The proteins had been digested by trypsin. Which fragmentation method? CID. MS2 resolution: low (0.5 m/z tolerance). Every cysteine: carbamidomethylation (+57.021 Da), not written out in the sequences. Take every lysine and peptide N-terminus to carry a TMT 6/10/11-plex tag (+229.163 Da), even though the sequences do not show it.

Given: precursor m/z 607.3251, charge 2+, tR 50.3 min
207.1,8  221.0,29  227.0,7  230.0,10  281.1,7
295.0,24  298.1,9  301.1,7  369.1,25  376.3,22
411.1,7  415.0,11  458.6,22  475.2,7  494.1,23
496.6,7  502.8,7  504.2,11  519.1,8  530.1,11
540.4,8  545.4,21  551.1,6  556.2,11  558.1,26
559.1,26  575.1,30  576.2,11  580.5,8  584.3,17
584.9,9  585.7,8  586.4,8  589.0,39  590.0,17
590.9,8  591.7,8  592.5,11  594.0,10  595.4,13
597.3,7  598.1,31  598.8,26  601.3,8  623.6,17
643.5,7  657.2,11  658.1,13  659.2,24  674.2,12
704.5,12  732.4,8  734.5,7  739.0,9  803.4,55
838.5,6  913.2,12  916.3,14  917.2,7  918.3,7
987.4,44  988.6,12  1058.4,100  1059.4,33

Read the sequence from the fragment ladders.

For the precursor at m/z 607.3251 in charge state 2+, the neutral mass is 1212.636 Da.

y series (read from the C-terminus; start 19.018, water plus a proton):
y2 227.0: +208.0 = perhaps A + H (order unknown)
y3 298.1: +71.1 = A
y4 411.1: +113.0 = L/I
y? 913.2: +502.1 = a gap, left open
From the final y ion to the whole peptide (MH+): 300.4 = A with the terminal +229.16

We read the b series from the N-terminus, starting from a proton (1.007):
b1 301.1: +300.1 = A with the terminal +229.16
b? 674.2: +373.1 = a gap, left open
b? 803.4: +129.2 = E
b? 916.3: +112.9 = L/I
b? 987.4: +71.1 = A
b? 1058.4: +71.0 = A
Delta mass, final b ion to full peptide (MH+ minus water): 137.2 = H

Combined: A<373.1>ELAAH. These steps give only the mass of each gap. Each L may be isoleucine.

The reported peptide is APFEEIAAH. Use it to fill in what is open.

PFE accounts for the 373.1 gap (calc. 373.164).
Its calculated mass is 1212.634 Da, and the precursor gives 1212.636.

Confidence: 99%
Peak annotations: [(227.0, "y2"), (281.1, "y3-NH3"), (298.1, "y3"), (301.1, "b1"), (411.1, "y4"), (598.1, "parent-H2O²⁺"), (674.2, "b4"), (803.4, "b5"), (913.2, "y8"), (916.3, "b6"), (917.2, "b6 iso1"), (987.4, "b7"), (988.6, "b7 iso1"), (1058.4, "b8"), (1059.4, "b8 iso1")]